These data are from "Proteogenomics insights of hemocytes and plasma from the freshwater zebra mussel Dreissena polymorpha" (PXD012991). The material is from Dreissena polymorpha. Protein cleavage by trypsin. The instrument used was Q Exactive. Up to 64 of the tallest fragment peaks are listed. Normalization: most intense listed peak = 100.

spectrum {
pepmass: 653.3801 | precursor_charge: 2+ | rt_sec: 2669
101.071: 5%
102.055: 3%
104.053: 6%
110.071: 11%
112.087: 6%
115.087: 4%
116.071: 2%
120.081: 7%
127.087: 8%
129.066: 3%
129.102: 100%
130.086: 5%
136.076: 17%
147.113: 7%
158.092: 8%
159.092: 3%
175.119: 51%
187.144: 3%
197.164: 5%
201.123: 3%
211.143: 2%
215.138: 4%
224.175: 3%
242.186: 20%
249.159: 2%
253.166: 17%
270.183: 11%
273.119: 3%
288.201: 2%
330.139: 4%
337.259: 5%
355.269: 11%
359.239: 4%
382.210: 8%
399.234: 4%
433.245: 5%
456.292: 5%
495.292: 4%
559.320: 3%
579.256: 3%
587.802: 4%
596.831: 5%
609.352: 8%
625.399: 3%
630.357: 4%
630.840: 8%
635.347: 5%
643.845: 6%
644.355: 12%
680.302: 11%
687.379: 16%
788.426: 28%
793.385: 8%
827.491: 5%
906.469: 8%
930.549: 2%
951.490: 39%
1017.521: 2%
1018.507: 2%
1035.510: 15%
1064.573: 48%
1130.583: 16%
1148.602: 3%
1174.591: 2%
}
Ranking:
- LKLYTGAAEAIR (99%)
Modified residues: none | Calculated monoisotopic mass: 1304.7452 Da | Precursor error: +0.3 ppm | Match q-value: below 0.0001 | Protein: CYRIA/CYRIB Rac1 binding domain-containing protein (DPMN_083434, A0A9D3Y9B9) | Position in protein: 55-66 | Protein's organism: Dreissena polymorpha | Order not fixed by the main ion series: A8-E9
Explained peaks:
y1	175.119
y10	1064.573
y9	951.490
y8	788.426
b2	242.186
imm. Y	136.076
y7	687.379
b3	355.269
y1-17	158.092
imm. R-17	112.087
y11^2+	596.831
b3-18	337.259
internal GA-28	101.071
y3	359.239
y6	630.357
imm. E	102.055
y5	559.320
b2-18	224.175
internal GA	129.066
y2	288.201
Probable second peptide in the scan: LRELLTTMGDR (2+, m/z 652.85): b3 399.234, y5 579.256, b5 625.399, y6 680.302, y7 793.385, y8 906.469, y9 1035.510, b10 1130.583